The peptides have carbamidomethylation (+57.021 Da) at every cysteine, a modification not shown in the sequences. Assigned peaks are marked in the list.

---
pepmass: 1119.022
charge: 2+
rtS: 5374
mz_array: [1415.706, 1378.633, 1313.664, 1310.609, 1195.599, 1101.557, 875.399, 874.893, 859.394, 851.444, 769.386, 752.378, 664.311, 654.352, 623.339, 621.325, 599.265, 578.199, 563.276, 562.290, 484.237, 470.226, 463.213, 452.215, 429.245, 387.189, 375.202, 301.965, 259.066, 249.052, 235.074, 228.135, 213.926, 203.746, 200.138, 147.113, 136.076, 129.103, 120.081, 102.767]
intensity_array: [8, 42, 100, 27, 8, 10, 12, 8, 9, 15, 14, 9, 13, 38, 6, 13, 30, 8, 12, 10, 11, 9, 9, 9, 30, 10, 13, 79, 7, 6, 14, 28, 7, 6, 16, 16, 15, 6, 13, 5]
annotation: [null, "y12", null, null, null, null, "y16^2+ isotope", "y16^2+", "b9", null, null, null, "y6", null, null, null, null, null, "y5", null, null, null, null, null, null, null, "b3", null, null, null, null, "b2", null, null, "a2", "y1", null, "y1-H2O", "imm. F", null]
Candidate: NLFGGPGSEPEDM(ox)ILTDDVSK
Match probability: 90%
Other possibilities: nothing close
Modified residues: oxidation on M13 | Molecular formula: C95H149N23O37S | Intensity explained: 27% | Backbone bonds with an ion: 7 of 20 | Precursor neutral mass: 2236.029 Da | Residues whose order the peaks leave open: N1-L2, P6-E9, P10-L15, D17-S20

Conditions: The sample derives from Arabidopsis thaliana. Recorded for this sample: strain: Columbia-0; genotype: wild type. The enzyme used for digestion was trypsin. Fragmentation was carried out by HCD, with Q Exactive HF as the instrument.